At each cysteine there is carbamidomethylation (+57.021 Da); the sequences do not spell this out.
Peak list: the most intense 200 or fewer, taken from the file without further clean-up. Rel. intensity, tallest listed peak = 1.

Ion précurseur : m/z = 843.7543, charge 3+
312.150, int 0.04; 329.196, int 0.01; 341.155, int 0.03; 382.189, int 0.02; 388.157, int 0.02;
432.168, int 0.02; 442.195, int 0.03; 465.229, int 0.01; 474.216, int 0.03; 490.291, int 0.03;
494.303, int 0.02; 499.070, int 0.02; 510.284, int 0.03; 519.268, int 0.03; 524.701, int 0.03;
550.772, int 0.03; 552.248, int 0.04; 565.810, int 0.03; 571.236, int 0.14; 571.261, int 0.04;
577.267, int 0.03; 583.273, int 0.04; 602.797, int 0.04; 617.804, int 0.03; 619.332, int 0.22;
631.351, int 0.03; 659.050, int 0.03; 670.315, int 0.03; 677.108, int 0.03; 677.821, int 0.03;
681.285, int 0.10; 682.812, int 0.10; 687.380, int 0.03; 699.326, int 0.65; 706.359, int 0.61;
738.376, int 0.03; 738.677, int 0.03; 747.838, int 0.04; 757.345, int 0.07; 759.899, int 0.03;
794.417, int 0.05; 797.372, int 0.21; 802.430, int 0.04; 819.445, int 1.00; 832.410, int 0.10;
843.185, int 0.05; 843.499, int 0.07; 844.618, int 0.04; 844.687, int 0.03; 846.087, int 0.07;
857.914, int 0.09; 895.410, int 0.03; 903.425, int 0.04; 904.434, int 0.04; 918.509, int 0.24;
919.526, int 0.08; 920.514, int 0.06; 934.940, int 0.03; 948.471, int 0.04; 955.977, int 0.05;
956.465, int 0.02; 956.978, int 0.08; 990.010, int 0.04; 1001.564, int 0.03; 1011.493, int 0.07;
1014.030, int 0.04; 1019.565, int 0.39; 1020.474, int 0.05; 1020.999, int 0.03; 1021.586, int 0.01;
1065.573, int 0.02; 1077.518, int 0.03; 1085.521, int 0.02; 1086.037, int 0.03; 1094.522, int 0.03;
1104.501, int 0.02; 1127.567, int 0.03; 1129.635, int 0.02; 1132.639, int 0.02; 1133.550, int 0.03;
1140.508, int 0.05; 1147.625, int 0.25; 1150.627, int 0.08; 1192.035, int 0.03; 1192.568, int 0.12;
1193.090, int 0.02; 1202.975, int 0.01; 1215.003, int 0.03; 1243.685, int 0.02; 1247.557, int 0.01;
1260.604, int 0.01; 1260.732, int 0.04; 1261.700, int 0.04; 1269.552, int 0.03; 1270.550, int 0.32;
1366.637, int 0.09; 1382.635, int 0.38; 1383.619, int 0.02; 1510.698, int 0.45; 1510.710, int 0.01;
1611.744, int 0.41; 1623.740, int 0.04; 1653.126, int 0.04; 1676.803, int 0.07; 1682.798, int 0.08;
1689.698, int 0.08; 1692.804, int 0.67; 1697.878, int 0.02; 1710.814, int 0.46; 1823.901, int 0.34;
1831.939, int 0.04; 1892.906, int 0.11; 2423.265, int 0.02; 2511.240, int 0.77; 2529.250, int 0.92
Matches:
  HQQASFPSQEELQTVISEK[hydroxyisobutyryl]EK (prob. 85%)
Modifications: hydroxyisobutyrylation on K19
Elemental formula: C109H173N29O40
Calculated monoisotopic mass: 2528.2395 Da
Error: +0.6 ppm
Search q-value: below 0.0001
Precursor neutral mass: 2528.241 Da
Order not shown by the fragments: H1-A4, P7-Q9, E20-K21
Peaks accounted for: y(6) (819.445), parent (2529.250), b(15)-18 (1692.804), b(6) (699.326), y(5) (706.359), b(15) (1710.814), b(13) (1510.698), b(14) (1611.744), y(8) (1019.565), b(12) (1382.635), b(16) (1823.901), y(9) (1147.625), y(7) (918.509), y(4) (619.332), b(14)-18^2+ (797.372), int(PSQEE) (571.236), b(17)-18 (1892.906), b(12)-18^2+ (682.812), b(18)-18^2+ (1011.493), b(18)^2+ (1020.474), b(17)^2+ (955.977), b(10) (1140.508), b(5) (552.248), y(6)-17 (802.430), b(11) (1269.552), b(6)-18^2+ (341.155), y(12)^2+ (759.899), b(19)^2+ (1127.567), y(8)^2+ (510.284), y(3) (490.291), y(9)-17^2+ (565.810), y(8)-18 (1001.564), int(PSQE) (442.195), y(10)-17 (1243.685), b(4) (465.229)

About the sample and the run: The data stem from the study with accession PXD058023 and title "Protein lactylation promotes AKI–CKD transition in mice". The sample was taken from Mus musculus. Conditions of this sample: material: kidney. Enzyme: trypsin. Data acquired on timsTOF Pro. The software merged each recognised isotope cluster into one peak at charge 1.